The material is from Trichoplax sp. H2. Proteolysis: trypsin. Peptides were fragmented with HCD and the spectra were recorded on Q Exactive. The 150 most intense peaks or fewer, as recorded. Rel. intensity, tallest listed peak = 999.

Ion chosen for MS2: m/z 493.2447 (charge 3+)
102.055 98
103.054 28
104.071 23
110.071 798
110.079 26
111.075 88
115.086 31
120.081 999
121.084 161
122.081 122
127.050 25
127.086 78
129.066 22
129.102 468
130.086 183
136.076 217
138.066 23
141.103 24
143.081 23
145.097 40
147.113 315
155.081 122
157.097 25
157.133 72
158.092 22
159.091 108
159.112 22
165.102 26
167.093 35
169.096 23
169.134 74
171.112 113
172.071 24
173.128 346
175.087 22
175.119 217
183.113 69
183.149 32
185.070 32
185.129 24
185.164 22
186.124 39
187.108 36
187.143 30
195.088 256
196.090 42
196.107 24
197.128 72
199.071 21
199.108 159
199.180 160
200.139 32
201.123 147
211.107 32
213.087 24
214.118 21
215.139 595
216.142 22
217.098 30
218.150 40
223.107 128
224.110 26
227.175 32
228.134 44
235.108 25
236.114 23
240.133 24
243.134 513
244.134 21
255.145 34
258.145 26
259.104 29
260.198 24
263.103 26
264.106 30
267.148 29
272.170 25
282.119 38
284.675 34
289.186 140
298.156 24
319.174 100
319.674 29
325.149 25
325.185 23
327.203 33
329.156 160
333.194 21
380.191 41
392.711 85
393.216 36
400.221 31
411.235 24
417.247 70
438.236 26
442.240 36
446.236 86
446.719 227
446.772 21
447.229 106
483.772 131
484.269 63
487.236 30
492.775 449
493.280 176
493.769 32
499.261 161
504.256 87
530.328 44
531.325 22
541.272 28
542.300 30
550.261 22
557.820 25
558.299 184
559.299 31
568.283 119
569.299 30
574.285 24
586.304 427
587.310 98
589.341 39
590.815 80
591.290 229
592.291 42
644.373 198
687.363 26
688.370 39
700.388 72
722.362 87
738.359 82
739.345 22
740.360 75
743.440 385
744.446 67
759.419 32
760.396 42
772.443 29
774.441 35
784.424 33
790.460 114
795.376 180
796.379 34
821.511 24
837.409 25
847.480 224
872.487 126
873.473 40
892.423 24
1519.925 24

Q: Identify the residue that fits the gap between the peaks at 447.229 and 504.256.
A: The gap is 57.027, which matches glycine (G), residue mass 57.021.

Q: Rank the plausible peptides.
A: RGDIGSPGFSGNWK
Assignment confidence: secure, 99%

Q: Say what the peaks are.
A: F immonium 120.08; F immonium M+1 121.08; y1-H2O 129.10; y1-NH3 130.09; y1 147.11; W immonium 159.09; internal-IGS-H2O 240.13; internal-IGS 258.15; internal-SGN 259.10; b3 329.16; y2 333.19; b4 442.24; y8^2 446.72; y3 447.23; precursor-H2O^3 487.24; b5 499.26; y4 504.26; b6-H2O 568.28; y5 591.29; y5 M+1 592.29; b8-H2O 722.36; y6 738.36; b8 740.36; y7 795.38; y7 M+1 796.38; y8 892.42

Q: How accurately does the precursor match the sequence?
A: The deviation from the calculated m/z of 493.2443 is +0.9 ppm.